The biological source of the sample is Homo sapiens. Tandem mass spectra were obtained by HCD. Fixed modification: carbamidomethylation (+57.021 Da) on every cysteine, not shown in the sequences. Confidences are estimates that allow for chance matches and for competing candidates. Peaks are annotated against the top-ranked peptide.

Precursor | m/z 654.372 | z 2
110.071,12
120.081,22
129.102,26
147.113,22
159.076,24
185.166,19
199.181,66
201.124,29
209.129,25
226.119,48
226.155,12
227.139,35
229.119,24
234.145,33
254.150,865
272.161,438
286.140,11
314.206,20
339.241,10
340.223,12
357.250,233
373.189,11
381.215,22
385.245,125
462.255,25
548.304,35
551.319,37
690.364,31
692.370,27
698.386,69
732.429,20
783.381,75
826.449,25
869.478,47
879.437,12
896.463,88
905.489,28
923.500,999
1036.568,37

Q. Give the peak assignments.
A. y8 (923.500), b3-H2O (254.150), b3 (272.161), a4 (357.250), b4 (385.245), y6 (698.386), int. PQ (226.119), y5 (551.319), y2 (234.145), int. PQFGLF (690.364), int. SL (201.124), y8-H2O (905.489), y1-H2O (129.102), y7 (826.449), y8++ (462.255), b2 (159.076), y1 (147.113), y3 (381.215), imm F (120.081), int. SLI (314.206), int. PQF (373.189)

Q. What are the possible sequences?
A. ASLIPQFGLFSK (confident)

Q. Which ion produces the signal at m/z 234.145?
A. The ion y2 gives the peak at m/z 234.145; it corresponds to the last 2 residues (SK), charge 1+.

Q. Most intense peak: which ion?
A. The peak at m/z 923.500 belongs to y8, i.e. the last 8 residues (PQFGLFSK), charge 1+.

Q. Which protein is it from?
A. Serine protease inhibitor Kazal-type 2 (SPINK2, P20155), residues 19 to 30.